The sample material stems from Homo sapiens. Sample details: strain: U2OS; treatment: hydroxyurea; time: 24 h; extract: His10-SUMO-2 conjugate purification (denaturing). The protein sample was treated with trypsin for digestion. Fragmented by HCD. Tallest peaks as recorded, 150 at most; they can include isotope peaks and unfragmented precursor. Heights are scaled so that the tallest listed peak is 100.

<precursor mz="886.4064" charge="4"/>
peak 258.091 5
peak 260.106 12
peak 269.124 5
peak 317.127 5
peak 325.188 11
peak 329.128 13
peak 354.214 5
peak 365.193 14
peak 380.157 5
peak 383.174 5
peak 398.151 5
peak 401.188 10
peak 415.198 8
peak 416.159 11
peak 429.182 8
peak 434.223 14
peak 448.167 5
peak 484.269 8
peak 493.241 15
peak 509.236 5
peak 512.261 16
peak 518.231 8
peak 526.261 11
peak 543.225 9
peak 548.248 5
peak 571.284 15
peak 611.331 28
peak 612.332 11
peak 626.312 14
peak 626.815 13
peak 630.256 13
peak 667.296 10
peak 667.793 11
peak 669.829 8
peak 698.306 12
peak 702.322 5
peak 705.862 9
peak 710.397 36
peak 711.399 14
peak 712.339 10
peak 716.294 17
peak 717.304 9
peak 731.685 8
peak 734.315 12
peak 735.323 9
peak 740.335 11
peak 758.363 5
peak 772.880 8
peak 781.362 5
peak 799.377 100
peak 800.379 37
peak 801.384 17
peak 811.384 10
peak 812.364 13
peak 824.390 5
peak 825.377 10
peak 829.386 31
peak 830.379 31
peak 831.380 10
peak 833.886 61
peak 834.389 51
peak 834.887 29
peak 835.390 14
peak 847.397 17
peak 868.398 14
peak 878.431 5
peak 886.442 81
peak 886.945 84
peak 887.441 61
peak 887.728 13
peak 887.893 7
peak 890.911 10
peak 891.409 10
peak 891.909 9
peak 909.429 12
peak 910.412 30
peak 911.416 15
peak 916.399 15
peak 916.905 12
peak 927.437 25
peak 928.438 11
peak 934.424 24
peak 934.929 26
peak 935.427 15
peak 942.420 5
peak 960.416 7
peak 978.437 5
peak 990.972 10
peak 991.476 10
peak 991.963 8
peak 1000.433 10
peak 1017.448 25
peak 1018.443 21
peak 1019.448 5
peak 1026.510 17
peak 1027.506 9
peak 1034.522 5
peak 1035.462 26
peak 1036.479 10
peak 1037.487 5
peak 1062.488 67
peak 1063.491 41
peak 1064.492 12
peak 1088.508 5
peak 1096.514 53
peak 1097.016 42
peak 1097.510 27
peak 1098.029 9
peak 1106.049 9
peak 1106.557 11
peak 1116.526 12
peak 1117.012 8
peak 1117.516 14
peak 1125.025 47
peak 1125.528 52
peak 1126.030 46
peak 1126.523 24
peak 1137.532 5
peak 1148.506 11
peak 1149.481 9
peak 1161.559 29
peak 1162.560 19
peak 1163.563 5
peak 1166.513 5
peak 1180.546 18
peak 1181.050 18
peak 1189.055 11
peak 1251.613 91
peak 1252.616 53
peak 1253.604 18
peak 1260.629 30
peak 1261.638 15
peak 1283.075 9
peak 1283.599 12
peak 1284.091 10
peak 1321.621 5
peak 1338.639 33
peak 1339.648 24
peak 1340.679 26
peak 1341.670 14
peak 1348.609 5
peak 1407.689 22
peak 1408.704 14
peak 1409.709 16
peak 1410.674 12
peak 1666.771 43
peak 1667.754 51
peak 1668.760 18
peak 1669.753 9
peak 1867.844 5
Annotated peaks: 434.223: y4; 571.284: y5 +H; 702.322: y6 +M; 799.377: y7 +P; 927.437: y8 +Q; 1026.510: y9 +V; 1251.613: y11 +PQ; 626.312: y11++; 1338.639: y12 +S; 669.829: y12++; 1666.771: y15 +PC[Carbamidomethyl]A; 833.886: y15++; 890.911: y16++ +N; 1867.844: y17 +S; 934.424: y17++; 990.972: y18++ +L; 1096.514: y20++ +PN; 1125.025: y21++ +G; 1189.055: y22++ +Q; 1283.075: y24++ +GM; 1348.609: y25++ +M; 260.106: b2 +QM; 734.315: b7; 847.397: b8 +I; 978.437: b9 +M; 1035.462: b10 +G; 1166.513: b11 +M; 781.362: y7-H2O; 909.429: y8-H2O; 910.412: y8-NH3; 1137.532: y10-NH3; 1321.621: y12-NH3; 825.377: y15-NH3++; 1116.526: y21-NH3++; 1180.546: y22-NH3++; 329.128: b3-H2O; 429.182: b4-NH3; 543.225: b5-NH3; 630.256: b6-NH3; 829.386: b8-H2O; 830.379: b8-NH3; 1017.448: b10-H2O; 1149.481: b11-NH3; 258.091: int. PC[Carbamidomethyl]; 269.124: int. GPN; 317.127: int. GMQ; 325.188: int. PNL; 416.159: int. PC[Carbamidomethyl]AS; 448.167: int. MGMQ; 526.261: int. PNLSN; 626.815: y11++ isotope; 735.323: b7 isotope; 800.379: y7 isotope; 801.384: y7 2nd isotope; 831.380: b8-NH3 isotope; 834.389: y15++ isotope; 834.887: y15++ 2nd isotope; 835.390: y15++ 3rd isotope; 891.409: y16++ isotope; 891.909: y16++ 2nd isotope; 911.416: y8-NH3 isotope; 928.438: y8 isotope; 934.929: y17++ isotope; 935.427: y17++ 2nd isotope; 991.476: y18++ isotope; 1018.443: b10-H2O isotope; 1019.448: b10-H2O 2nd isotope; 1027.506: y9 isotope; 1097.016: y20++ isotope; 1097.510: y20++ 2nd isotope; 1125.528: y21++ isotope; 1126.030: y21++ 2nd isotope; 1126.523: y21++ 3rd isotope; 1181.050: y22-NH3++ isotope; 1252.616: y11 isotope; 1339.648: y12 isotope
Proposed sequence: QMSVNSSIMGMQGPNLSNPC[Carbamidomethyl]ASPQVQPMHSEAK
ID confidence: 99%
Other contenders: none
Calculated monoisotopic mass: 3541.5881 Da
Precursor mass error: +2.4 ppm
Backbone bonds with an ion: 20 of 32
Source protein: Cyclic AMP-responsive element-binding protein 5 (CREB5, Q02930)
Neutral mass: 3541.596 Da